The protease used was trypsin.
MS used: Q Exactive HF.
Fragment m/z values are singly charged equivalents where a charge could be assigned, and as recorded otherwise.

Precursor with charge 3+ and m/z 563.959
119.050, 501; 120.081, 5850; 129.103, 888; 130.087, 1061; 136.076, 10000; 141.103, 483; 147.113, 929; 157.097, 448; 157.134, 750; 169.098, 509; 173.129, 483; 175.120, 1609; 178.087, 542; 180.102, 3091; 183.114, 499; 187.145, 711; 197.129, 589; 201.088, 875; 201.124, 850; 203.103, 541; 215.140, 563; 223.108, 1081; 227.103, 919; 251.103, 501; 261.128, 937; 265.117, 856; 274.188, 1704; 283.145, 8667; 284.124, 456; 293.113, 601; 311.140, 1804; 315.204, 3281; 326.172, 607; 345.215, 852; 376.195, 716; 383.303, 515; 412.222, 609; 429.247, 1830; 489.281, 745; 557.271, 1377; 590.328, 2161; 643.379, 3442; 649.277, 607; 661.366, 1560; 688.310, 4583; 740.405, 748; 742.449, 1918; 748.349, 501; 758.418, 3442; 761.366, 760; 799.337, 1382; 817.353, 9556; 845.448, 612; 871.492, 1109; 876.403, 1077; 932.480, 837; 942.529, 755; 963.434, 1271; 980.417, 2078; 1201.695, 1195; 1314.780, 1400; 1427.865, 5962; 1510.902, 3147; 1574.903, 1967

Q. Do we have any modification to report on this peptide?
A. The answer is no.

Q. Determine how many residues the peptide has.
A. 16 amino acid residues.

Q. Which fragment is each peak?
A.
147.11  y1
315.20  y3
429.25  y4
643.38  y6
742.45  y7
871.49  y8
942.53  y9
203.10  b2
748.35  b7
129.10  y1-H2O
130.09  y1-NH3
201.12  y2-NH3
412.22  y4-NH3
284.12  internal-GPE
326.17  internal-PEV
136.08  imm Y

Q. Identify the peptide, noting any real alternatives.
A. TTYGPEVAEVTINPAK
Certainty: 99%
Alternatives: none

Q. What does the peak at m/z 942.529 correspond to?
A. That's y9 at m/z 942.529, in other words the last 9 residues (AEVTINPAK), charge 1+.

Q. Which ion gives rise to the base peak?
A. mz=136.076; ion=imm Y; description=the immonium ion of tyrosine